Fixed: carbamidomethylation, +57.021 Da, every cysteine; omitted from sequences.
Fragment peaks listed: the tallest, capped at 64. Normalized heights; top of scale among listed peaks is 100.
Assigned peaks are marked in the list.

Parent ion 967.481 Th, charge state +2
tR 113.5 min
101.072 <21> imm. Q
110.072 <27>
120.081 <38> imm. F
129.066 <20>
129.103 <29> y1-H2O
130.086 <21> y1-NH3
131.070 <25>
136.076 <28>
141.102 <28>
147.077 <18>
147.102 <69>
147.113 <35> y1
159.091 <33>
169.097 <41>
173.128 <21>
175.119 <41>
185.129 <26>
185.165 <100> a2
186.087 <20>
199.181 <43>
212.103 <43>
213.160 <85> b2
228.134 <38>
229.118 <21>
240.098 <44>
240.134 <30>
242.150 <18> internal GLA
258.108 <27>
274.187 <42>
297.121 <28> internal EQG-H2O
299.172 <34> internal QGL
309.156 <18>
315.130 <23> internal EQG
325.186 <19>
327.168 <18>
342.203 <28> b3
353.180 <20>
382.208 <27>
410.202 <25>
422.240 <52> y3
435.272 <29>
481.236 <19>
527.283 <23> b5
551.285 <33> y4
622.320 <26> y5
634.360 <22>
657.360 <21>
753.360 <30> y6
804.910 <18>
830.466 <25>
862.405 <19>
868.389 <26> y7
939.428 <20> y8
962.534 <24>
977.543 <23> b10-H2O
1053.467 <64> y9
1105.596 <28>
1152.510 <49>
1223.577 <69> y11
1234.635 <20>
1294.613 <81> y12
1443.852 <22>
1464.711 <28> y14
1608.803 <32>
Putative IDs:
* LVEQGLAAVNADMAEFQK (confidence 0.90)
Modifications: none; Elemental formula: C84H136N22O28S; Calculated monoisotopic mass: 1932.9615 Da; Explained intensity: 45%; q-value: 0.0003; Neutral mass: 1932.947 Da; Residues whose order the peaks leave open: L1-V2, A8-V9, F16-Q17

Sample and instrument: This one is from Chlamydomonas reinhardtii. Sample conditions: strain: 21gr (CC-1690, mt+); genotype: wild type; material: cilia. Proteins were proteolysed with trypsin. Spectra were acquired by HCD fragmentation; the instrument was Q Exactive HF.